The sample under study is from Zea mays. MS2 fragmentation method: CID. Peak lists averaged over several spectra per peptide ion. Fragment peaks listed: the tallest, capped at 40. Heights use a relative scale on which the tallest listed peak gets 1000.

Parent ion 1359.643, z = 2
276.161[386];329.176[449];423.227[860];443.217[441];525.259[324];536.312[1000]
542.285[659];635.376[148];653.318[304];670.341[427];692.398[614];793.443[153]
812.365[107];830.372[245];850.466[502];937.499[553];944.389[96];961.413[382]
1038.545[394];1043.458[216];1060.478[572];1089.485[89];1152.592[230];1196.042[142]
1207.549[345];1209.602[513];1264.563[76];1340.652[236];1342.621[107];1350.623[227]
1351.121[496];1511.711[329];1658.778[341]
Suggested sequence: GTAVNVQC(cam)MVFGNMGNTSGTGVLFTR (confidence 0.99)
Elemental formula: C114H184N34O37S3 | Share of listed intensity explained: 97% | Order not fixed by the main ion series: G1-V4, T25-R26
Peak identities: 276.16 [y2]; 423.23 [y3]; 536.31 [y4]; 635.38 [y5]; 692.40 [y6]; 793.44 [y7]; 850.47 [y8]; 937.50 [y9]; 1038.55 [y10]; 1152.59 [y11]; 1209.60 [y12]; 1340.65 [y13]; 1511.71 [y15]; 1658.78 [y16]; 329.18 [b4]; 443.22 [b5]; 542.29 [b6]; 670.34 [b7]; 830.37 [b8]; 961.41 [b9]; 1060.48 [b10]; 1207.55 [b11]; 1264.56 [b12]; 525.26 [b6-NH3]; 653.32 [b7-NH3]; 812.37 [b8-H2O]; 944.39 [b9-NH3]; 1043.46 [b10-NH3]; 1350.62 [p-H2O²⁺]; 1351.12 [p-NH3²⁺]